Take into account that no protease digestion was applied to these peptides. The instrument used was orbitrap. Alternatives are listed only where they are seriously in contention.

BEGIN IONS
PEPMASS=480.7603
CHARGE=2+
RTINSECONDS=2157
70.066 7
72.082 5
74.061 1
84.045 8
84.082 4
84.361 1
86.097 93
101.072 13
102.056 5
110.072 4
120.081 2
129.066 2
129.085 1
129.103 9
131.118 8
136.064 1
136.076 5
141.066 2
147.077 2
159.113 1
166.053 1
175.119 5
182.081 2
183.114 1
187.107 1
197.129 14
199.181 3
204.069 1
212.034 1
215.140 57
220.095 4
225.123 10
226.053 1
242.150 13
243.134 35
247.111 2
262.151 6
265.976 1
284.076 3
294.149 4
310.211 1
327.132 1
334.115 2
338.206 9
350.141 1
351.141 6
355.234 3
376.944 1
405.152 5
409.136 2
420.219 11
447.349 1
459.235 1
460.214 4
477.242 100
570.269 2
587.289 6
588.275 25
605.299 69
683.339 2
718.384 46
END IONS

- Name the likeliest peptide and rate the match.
  1. ELLQGGTSR (prob. 0.99)

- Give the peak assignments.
  y1 = 175.119, y2 = 262.151, y4 = 420.219, y5 = 477.242, y6 = 605.299, y7 = 718.384, b2 = 243.134, y5-H2O = 459.235, y5-NH3 = 460.214, y6-H2O = 587.289, y6-NH3 = 588.275, y6-H2O^2+ = 294.149, b2-H2O = 225.123, b3-H2O = 338.206, a1 = 102.056, a2 = 215.140, internal LQ = 242.150, internal LLQ = 355.234, T immonium = 74.061, E-H2O immonium = 84.045, L/I immonium = 86.097, Q immonium = 101.072

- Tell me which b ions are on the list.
  b2.

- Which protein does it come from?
  Class E basic helix-loop-helix protein 40 (BHLHE40, O14503), residues 181 to 189.

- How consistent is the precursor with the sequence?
  The computed m/z is 480.7591; the error is therefore +2.5 ppm.